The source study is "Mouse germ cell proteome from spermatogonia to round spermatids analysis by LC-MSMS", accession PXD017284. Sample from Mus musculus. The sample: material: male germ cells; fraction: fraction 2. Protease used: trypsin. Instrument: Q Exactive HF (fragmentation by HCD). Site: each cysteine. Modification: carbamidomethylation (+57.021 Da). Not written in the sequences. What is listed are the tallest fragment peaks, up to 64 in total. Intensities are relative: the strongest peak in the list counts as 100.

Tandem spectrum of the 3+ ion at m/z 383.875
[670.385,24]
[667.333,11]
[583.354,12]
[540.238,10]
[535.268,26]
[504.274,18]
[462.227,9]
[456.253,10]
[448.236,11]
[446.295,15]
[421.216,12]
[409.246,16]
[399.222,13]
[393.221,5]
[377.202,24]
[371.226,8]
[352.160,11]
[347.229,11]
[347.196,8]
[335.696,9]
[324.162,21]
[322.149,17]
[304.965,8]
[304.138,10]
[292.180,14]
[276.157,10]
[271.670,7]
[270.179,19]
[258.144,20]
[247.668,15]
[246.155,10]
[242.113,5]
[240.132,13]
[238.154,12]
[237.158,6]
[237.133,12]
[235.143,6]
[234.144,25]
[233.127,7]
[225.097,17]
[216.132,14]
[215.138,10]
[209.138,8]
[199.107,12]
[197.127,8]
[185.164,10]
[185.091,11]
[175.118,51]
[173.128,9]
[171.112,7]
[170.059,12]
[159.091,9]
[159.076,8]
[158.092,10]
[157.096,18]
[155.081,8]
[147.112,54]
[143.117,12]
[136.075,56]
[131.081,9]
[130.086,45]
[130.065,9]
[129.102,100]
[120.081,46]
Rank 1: LKELMSATEK - almost certain, 99%
Elemental formula: C49H88N12O17S | Monoisotopic mass: 1148.6111 Da | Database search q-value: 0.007 | Protein: Centrosomal protein of 131 kDa (Cep131, Q62036) | Neutral mass: 1148.603 Da | Order taken from the database: L1-E3, L4-M5
Explained peaks: 147.112: y1 | 276.157: y2 | 377.202: y3 | 448.236: y4 | 535.268: y5 | 371.226: b3 | 129.102: y1-H2O | 130.086: y1-NH3 | 258.144: y2-H2O | 130.065: y2-NH3++ | 234.144: b4-NH3++